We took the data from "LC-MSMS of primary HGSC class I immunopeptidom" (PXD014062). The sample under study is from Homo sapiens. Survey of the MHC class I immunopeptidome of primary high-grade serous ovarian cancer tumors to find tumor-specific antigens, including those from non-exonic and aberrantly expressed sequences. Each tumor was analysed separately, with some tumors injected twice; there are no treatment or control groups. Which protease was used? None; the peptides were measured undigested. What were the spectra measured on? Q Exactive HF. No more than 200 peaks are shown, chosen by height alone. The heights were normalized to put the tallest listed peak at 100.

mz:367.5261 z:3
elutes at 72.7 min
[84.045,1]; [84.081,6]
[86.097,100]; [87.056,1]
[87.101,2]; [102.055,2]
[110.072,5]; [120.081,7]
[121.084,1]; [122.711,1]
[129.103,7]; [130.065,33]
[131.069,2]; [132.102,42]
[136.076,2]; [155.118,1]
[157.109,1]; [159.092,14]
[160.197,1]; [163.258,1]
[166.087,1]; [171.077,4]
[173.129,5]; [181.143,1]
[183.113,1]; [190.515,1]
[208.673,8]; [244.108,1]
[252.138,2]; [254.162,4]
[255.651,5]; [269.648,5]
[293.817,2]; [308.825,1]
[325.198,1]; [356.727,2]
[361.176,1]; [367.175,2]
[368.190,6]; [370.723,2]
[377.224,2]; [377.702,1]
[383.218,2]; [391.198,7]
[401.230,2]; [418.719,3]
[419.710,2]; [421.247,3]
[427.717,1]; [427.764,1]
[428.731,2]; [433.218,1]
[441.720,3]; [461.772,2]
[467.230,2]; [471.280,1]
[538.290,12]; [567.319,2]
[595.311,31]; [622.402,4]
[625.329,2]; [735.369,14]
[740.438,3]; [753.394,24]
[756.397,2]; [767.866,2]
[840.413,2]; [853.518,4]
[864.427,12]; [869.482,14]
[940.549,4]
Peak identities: y1 (132.102); b2 (254.162); b3 (401.230); b4 (538.290); b4 2+ (269.648); b5 (595.311); b6 2+ (391.198); b7 2+ (441.720); b3-H2O (383.218); b7-H2O (864.427); a5 (567.319); int. GW (244.108); imm. L/I (86.097); imm. H (110.072); imm. F (120.081); imm. W (159.092); imm. L/I isotope (87.101); imm. F isotope (121.084)
Sequence: RPFHGWTSL - 0.99
Modified residues: none
Explained intensity: 55%
From protein: Mannosyl-oligosaccharide glucosidase (MOGS, Q13724)
Protein positions: 820-828
Neutral mass: 1099.556 Da
Residues whose order the peaks leave open: R1-P2